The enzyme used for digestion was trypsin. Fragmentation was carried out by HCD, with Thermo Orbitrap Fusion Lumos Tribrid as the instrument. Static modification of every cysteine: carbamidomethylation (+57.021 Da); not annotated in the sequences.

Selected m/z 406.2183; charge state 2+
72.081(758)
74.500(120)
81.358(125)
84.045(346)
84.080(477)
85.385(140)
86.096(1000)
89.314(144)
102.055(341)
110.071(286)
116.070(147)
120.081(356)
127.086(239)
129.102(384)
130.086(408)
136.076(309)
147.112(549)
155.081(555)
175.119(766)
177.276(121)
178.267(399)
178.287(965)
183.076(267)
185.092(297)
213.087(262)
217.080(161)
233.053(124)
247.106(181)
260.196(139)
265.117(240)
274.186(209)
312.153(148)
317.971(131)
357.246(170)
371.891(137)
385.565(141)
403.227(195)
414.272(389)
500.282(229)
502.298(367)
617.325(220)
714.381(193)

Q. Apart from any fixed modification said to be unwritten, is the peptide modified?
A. No modification to report.

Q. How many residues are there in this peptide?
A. Peptide length = 7 residues.

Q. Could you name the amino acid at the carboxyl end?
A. R = arginine.

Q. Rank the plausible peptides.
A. DPVPEVR, 95%

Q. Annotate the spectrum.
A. 175.119: y1 | 274.186: y2 | 403.227: y3 | 500.282: y4 | 213.087: b2 | 312.153: b3 | 185.092: a2 | 72.081: immonium V | 84.045: immonium E-H2O | 102.055: immonium E

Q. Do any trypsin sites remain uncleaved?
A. Zero.

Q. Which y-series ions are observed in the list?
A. y1, y2, y3 and y4.